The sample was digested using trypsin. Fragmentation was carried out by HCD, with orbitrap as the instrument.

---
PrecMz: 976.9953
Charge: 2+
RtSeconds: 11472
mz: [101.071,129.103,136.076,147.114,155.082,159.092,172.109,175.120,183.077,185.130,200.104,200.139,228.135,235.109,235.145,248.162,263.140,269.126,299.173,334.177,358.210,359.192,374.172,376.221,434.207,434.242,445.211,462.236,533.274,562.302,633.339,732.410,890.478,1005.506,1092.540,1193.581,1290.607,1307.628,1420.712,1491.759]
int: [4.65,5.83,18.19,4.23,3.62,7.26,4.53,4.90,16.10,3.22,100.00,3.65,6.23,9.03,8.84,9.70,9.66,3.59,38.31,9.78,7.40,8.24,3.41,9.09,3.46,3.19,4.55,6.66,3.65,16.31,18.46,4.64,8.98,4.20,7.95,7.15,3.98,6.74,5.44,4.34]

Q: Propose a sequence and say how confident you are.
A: AQVYALNTSDGTVAWQTK
Assignment confidence: high
Other possibilities: -

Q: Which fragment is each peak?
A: 101.071 = imm Q, 129.103 = y1-H2O, 136.076 = imm Y, 147.114 = y1, 159.092 = imm W, 172.109 = a2, 183.077 = b2-NH3, 185.130 = int(AL), 200.104 = b2, 200.139 = int(QV-CO), 228.135 = int(QV), 235.109 = int(YA), 235.145 = int(VY-CO), 248.162 = y2, 263.140 = int(VY), 299.173 = b3, 334.177 = int(VYA), 358.210 = y3-H2O, 359.192 = y3-NH3, 376.221 = y3, 434.242 = a4, 445.211 = b4-NH3, 462.236 = b4, 533.274 = b5, 562.302 = y4, 633.339 = y5, 732.410 = y6, 890.478 = y8, 1005.506 = y9, 1092.540 = y10, 1193.581 = y11, 1290.607 = y12-NH3, 1307.628 = y12, 1420.712 = y13, 1491.759 = y14

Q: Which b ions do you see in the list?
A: b2, b3, b4 and b5.

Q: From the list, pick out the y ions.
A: y1, y2, y3, y4, y5, y6, y8, y9, y10, y11, y12, y13 and y14.